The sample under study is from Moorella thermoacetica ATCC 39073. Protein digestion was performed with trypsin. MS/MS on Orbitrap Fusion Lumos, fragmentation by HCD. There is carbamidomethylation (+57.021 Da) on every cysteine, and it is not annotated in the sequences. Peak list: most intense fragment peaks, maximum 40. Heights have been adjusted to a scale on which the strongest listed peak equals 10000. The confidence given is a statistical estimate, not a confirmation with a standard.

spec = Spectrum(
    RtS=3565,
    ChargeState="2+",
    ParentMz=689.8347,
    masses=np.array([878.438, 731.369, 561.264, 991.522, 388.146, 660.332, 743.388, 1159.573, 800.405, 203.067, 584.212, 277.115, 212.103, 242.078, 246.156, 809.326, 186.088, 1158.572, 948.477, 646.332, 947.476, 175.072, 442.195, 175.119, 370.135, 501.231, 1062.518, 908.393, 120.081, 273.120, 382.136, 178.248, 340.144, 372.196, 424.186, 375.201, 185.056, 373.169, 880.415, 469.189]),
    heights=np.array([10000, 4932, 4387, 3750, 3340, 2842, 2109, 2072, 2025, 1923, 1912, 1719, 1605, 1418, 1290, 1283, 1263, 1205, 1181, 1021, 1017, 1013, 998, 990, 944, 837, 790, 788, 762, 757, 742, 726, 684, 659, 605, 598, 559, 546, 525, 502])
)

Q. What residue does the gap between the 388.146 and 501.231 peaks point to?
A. Gap 113.085: leucine or isoleucine (L/I), residue mass 113.084.

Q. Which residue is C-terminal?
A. Arginine [R].

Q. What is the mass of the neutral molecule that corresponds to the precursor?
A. Take the m/z, subtract 1.00728, multiply what remains by 2, and you get 1377.655 Da.

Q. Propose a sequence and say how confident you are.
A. DSGQIFAVGEEAR
Match confidence: 0.99

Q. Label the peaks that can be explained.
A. 175.119 y1 | 246.156 y2 | 375.201 y3 | 561.264 y5 | 660.332 y6 | 731.369 y7 | 878.438 y8 | 991.522 y9 | 203.067 b2 | 388.146 b4 | 501.231 b5 | 1159.573 y11-NH3 | 185.056 b2-H2O | 242.078 b3-H2O | 370.135 b4-H2O | 175.072 a2 | 186.088 int(GQ) | 273.120 int(SGQ) | 120.081 Imm-F
Probably co-isolated: AMHEDPQVPNFGPPGYGPR, charge 3, m/z 689.32; its peaks: 340.144 b3 | 469.189 b4 | 584.212 b5 | 646.332 y6 | 743.388 y7 | 800.405 y8 | 809.326 b7 | 908.393 b8 | 947.476 y9 | 1158.572 y11